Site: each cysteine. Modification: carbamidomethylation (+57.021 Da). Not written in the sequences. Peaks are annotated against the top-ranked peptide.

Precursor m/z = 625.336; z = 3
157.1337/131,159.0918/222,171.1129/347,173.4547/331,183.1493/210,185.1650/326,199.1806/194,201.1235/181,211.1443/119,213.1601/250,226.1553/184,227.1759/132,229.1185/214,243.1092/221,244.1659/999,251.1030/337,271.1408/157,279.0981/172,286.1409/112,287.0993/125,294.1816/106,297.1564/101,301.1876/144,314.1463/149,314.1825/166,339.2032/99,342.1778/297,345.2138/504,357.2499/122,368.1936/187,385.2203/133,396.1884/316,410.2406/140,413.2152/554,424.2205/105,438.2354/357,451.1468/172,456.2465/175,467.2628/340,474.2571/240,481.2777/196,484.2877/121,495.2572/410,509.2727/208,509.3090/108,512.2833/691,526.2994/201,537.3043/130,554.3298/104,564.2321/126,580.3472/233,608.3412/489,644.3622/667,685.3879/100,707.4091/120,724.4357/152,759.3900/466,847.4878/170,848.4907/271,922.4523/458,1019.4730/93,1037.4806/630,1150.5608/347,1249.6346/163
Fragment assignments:
m/z 244.1659: y2
m/z 512.2833: b6
m/z 644.3622: y6
m/z 1037.4806: y9
m/z 413.2152: b5
m/z 345.2138: y3
m/z 608.3412: b7-NH3
m/z 759.3900: y7
m/z 922.4523: y8
m/z 495.2572: b6-NH3
m/z 171.1129: b2
m/z 1150.5608: y10
m/z 251.1030: internal-DY-CO
m/z 185.1650: internal-VL-CO
m/z 396.1884: b5-NH3
m/z 342.1778: internal-AGNV
m/z 213.1601: internal-VL
m/z 474.2571: y4
m/z 243.1092: internal-AGN
m/z 229.1185: y4-NH3^2
m/z 226.1553: y2-H2O
m/z 456.2465: y4-H2O
m/z 451.1468: internal-DYDG
m/z 279.0981: internal-DY
m/z 1249.6346: y11
m/z 271.1408: internal-GNV
m/z 724.4357: b8
m/z 314.1463: internal-AAGN
m/z 385.2203: a5
m/z 484.2877: a6
m/z 707.4091: b8-NH3
m/z 286.1409: internal-DGI
m/z 1019.4730: y9-H2O
Candidate: VAAGNVLVLDYDGIETPK
Assignment confidence: 99%
Modifications: none; Molecular formula: C84H136N20O28; Theoretical neutral mass: 1872.9833 Da; Matched intensity: 67%; Bond coverage: 12 of 17; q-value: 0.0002; Protein match: Large ribosomal subunit protein uL4 (rplD, Q8RIF6); Species: Fusobacterium nucleatum; Precursor neutral mass: 1872.986 Da

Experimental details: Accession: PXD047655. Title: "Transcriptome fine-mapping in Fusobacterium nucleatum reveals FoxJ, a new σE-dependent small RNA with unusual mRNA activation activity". The sample was sourced from Fusobacterium nucleatum subsp. nucleatum ATCC 23726. Sample details: strain: ATCC 23726; material: cells; genome: NZ_CP028109.1. Enzyme: trypsin. Mass spectrometer: Orbitrap Fusion. Fragmentation method: HCD.